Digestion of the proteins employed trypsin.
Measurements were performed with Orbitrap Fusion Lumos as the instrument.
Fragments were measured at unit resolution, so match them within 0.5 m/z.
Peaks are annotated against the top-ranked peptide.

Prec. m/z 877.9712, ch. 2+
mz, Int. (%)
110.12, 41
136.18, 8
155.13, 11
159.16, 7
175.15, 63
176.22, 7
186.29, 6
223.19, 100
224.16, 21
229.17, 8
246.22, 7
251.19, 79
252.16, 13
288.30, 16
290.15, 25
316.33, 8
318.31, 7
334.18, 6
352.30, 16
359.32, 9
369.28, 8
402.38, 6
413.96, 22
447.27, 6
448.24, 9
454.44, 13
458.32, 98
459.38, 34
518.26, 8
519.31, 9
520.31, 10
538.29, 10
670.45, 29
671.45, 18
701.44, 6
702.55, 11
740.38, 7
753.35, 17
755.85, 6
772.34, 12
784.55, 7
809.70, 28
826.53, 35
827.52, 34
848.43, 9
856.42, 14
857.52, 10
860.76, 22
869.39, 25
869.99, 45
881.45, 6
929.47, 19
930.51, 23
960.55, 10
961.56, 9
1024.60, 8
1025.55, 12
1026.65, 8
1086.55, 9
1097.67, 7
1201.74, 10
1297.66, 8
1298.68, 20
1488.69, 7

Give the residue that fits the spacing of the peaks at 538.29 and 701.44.
The gap equals 163.15 and corresponds to tyrosine (Y), which has a residue mass of 163.06.

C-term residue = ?
Residue: arginine (R).

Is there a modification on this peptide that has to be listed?
None to report.

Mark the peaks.
y1 +R = 175.15, y2 +A = 246.22, y3 +L = 359.32, y4 +V = 458.32, y6 +PD = 670.45, y7 +R = 826.53, y7 2+ = 413.96, y11 2+ = 702.55, y13 2+ +IT = 809.70, b2 +HI = 251.19, b3 +T = 352.30, b4 +W = 538.29, b5 +Y = 701.44, b7 +LD = 929.47, b10 +RPD = 1297.66, y2-NH3 = 229.17, b3-H2O = 334.18, b4-H2O = 520.31, a2 = 223.19, Imm-Y = 136.18, Imm-W = 159.16, y4 13C = 459.38

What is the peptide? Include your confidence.
- HITWYLDRPDVLAR	very high

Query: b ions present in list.
b2, b3, b4, b5, b7 and b10.

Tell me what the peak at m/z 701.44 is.
The ion b5 accounts for m/z 701.44: the first 5 residues (HITWY), charge 1+.